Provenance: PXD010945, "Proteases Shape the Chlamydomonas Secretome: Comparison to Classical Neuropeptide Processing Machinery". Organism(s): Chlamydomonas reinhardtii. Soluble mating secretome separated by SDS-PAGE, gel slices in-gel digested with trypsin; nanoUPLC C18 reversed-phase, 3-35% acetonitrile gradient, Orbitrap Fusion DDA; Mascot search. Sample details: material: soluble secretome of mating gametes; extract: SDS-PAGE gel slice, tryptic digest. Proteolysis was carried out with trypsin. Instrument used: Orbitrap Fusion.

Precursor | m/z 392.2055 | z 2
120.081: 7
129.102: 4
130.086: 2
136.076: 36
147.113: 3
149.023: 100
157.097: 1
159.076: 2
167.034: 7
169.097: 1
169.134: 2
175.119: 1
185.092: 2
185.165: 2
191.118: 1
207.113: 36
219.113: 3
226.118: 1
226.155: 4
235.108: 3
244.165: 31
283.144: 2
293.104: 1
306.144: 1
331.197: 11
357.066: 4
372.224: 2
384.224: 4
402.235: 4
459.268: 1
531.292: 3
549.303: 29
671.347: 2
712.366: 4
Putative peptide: AYFASPK (confident, 99%)
Formula: C38H54N8O10
Theoretical neutral mass: 782.3963 Da
Backbone bonds with an ion: 6 of 6
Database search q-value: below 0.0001
Protein: Uncharacterized protein (CHLRE_09g405400v5, A8J814)
Protein positions: 67-73
Organism: Chlamydomonas reinhardtii
Precursor neutral mass: 782.396 Da
Order not shown by the fragments: none
Ions assigned:
m/z 147.113: y1+
m/z 244.165: y2+
m/z 331.197: y3+
m/z 402.235: y4+
m/z 549.303: y5+
m/z 712.366: y6+
m/z 235.108: b2+
m/z 129.102: y1-H2O+
m/z 130.086: y1-NH3+
m/z 226.155: y2-H2O+
m/z 384.224: y4-H2O+
m/z 531.292: y5-H2O+
m/z 207.113: a2+
m/z 157.097: internal-SP-CO
m/z 159.076: internal-AS
m/z 185.092: internal-SP
m/z 191.118: internal-FA-CO
m/z 219.113: internal-FA
m/z 306.144: internal-FAS
m/z 120.081: immonium F
m/z 136.076: immonium Y